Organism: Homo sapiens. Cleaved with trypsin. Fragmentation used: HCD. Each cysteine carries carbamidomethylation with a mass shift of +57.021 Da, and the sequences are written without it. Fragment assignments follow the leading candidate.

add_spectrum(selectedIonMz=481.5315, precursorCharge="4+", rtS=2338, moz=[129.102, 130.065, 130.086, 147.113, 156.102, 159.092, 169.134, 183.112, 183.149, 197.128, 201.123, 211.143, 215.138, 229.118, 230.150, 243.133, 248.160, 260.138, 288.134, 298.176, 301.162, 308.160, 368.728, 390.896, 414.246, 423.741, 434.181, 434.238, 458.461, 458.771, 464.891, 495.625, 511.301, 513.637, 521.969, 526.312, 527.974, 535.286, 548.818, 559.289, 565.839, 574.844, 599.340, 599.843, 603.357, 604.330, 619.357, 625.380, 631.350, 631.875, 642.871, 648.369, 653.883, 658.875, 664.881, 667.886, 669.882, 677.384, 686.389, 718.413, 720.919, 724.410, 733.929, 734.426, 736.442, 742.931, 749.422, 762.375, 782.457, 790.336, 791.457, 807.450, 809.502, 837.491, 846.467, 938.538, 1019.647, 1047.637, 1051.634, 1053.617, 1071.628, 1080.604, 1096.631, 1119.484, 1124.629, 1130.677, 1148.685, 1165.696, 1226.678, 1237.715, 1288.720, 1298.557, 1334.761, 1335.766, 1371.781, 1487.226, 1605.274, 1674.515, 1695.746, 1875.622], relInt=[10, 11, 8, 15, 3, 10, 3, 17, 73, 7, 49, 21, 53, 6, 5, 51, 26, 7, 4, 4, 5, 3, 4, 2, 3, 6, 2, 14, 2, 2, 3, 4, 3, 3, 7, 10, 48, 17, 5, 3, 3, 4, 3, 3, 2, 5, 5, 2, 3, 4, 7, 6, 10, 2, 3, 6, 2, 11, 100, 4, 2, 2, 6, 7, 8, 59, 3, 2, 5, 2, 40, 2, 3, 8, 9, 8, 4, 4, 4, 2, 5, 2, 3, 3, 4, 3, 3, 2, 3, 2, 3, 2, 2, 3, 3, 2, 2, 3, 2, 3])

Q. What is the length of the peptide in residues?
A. 17 residues in total.

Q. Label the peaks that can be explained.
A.
y1+ +K	147.113
y2+ +T	248.160
y3+ +W	434.238
y4+ +T	535.286
y5+ +I	648.369
y6+ +T	749.422
y7+ +P	846.467
y7++	423.741
y11++	642.871
y12+ +S	1371.781
y12++	686.389
y13++ +I	742.931
y13+++	495.625
y14++ +P	791.457
y14+++	527.974
b2+ +IE	243.133
y1-H2O+	129.102
y1-NH3+	130.086
y2-H2O+	230.150
y5-NH3+	631.350
y12-H2O++	677.384
y13-H2O++	733.929
y14-H2O++	782.457
a2+	215.138
int VP-CO	169.134
int IS-H2O	183.112
int PI-CO	183.149
int VP	197.128
int IS	201.123
int PI	211.143
int EV	229.118
int TW-CO	260.138
int TW	288.134
int PIS	298.176
int SGR	301.162
int ISGR	414.246
int PISGR	511.301
immonium W	159.092
y13-H2O++ M+1	734.426

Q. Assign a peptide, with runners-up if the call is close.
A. IEVPISGRPKPTITWTK
Confidence: 0.99

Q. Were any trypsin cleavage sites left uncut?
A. The peptide contains none.

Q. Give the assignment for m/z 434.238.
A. Peak at m/z 434.238, assigned y3+: the last 3 residues (WTK), charge 1+.